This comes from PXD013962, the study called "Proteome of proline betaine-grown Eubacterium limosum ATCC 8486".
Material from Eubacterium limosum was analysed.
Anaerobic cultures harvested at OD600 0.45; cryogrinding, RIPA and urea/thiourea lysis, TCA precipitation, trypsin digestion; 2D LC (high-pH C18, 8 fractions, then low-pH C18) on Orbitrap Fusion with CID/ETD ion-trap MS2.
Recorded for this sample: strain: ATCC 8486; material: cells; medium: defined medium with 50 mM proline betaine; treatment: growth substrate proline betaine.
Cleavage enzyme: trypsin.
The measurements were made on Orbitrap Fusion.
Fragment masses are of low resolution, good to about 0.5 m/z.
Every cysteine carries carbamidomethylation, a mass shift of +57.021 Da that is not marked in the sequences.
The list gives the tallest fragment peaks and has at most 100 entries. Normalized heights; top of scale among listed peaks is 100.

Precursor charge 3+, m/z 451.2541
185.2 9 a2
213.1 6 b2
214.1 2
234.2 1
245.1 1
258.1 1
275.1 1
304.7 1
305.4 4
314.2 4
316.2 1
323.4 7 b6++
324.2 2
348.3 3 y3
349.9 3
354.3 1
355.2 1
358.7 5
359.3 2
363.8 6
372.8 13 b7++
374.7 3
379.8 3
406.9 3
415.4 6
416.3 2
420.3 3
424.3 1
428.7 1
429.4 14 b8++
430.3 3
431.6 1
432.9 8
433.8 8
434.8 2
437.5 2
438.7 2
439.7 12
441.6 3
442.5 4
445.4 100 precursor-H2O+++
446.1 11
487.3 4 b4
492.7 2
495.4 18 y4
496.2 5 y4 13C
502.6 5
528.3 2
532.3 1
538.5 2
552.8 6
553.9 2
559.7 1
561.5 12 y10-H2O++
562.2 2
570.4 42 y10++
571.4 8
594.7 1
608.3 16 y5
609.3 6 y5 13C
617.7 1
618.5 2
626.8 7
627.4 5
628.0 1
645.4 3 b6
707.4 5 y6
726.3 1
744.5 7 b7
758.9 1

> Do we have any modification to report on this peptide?
None.

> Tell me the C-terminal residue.
Lysine (K)

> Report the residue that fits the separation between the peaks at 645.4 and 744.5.
It works out to 99.1, which fits valine (V) (residue mass 99.1).

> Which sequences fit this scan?
1. VLHHGTVLFNSK - 0.99

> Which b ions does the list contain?
b2, b4, b6, b7 and b8.

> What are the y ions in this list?
y3, y4, y5, y6 and y10.